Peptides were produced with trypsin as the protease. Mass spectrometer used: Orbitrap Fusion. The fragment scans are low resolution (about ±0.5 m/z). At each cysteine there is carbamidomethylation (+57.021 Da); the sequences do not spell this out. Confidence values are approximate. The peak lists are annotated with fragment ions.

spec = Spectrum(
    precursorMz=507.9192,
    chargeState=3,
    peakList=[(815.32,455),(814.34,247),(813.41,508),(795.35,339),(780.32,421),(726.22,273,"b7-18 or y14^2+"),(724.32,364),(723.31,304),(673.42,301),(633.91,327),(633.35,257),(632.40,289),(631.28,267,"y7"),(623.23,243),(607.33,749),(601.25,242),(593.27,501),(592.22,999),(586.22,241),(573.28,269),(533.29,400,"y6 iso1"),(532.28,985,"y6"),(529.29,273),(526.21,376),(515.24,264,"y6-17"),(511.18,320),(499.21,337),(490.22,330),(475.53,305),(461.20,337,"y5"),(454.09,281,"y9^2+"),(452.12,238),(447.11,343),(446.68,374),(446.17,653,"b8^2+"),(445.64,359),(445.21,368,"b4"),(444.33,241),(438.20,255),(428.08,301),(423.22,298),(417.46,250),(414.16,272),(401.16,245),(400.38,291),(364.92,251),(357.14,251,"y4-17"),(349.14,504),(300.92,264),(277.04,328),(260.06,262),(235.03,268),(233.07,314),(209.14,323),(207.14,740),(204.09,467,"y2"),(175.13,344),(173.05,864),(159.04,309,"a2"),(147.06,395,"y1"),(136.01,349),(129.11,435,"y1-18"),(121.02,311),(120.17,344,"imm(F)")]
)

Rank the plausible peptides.
ADEEGLEFVASGIGK
Probability correct: 0.99

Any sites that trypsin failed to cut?
Zero.